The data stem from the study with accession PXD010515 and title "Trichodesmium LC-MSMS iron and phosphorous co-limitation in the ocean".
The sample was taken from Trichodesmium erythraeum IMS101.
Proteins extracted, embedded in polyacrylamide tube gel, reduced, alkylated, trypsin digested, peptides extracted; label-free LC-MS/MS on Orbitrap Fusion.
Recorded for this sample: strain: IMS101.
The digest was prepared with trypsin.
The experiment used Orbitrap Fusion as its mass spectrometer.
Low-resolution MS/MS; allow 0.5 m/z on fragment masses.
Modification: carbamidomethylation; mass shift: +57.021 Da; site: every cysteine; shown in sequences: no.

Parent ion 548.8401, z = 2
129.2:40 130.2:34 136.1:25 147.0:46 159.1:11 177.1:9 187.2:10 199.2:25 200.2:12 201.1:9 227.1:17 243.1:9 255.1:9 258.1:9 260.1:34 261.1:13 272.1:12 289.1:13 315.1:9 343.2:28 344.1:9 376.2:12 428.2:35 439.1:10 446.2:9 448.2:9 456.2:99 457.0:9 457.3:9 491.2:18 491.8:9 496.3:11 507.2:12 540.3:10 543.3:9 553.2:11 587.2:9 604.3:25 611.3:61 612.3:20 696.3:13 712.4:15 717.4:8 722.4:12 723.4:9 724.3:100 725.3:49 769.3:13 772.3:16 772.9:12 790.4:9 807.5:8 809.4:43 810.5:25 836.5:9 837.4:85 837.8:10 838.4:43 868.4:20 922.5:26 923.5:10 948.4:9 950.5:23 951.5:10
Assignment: DRIPEIILK 99%
Modified residues: none
Calculated monoisotopic mass: 1095.6652 Da
Error: +0.4 ppm
Explained intensity: 37%
Source protein: MazG nucleotide pyrophosphohydrolase (Tery_2149, Q113E1)
Organism: Trichodesmium erythraeum
Stretches of unproven order: P4-E5
Marked peaks: 724.3 b6, 837.4 b7, 611.3 b5, 725.3 b6 isotope, 147.0 y1, 260.1 y2, 950.5 b8, 612.3 b5 isotope, 491.2 y8++, 712.4 y6, 272.1 b2, 951.5 b8 isotope, 255.1 b2-NH3, 243.1 y2-NH3, 807.5 y7-H2O